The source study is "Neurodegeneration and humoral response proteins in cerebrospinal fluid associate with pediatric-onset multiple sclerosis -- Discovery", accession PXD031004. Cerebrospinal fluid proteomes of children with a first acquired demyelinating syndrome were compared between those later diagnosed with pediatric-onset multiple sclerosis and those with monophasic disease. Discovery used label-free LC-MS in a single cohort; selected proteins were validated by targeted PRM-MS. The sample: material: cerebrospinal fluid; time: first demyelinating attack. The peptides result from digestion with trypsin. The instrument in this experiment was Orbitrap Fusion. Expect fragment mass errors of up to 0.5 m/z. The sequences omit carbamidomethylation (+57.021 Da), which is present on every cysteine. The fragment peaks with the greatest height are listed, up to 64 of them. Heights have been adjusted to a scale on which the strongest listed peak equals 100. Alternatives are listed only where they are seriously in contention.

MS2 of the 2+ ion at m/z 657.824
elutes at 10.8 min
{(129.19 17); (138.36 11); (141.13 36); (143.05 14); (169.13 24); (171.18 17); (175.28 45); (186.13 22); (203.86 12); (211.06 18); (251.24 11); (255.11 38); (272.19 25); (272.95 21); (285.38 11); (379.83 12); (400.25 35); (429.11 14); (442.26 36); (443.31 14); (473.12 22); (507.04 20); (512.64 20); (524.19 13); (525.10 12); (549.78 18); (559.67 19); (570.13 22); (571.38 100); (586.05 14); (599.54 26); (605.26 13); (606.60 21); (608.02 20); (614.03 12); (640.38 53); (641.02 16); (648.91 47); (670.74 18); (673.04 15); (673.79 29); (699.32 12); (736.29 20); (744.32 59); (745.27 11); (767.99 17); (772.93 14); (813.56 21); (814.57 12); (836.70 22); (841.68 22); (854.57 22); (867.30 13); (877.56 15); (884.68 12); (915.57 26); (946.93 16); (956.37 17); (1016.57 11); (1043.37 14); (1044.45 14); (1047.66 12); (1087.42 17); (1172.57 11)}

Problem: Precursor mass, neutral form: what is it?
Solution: Using (m/z − 1.00728) × 2, the mass is 1313.633 Da.

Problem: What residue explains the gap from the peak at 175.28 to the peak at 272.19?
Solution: Gap of 96.91 observed, consistent with residue mass 97.05 for proline (P).

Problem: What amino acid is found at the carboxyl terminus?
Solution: Arginine, i.e. R.

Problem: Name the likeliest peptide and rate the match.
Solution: ARGDTGADEAVPR
Confidence: confident

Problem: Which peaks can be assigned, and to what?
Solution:
mz,ion
175.28,y1
211.06,b2-NH3
255.11,y2-NH3
272.19,y2
285.38,b3
400.25,b4
442.26,y4
443.31,y4 13C
571.38,y5
648.91,precursor-H2O^2
744.32,b8
745.27,b8 13C
915.57,y9
1043.37,b11
1087.42,y11

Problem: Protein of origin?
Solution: DOMON domain-containing protein FRRS1L (FRRS1L, Q9P0K9), residues 46 to 58.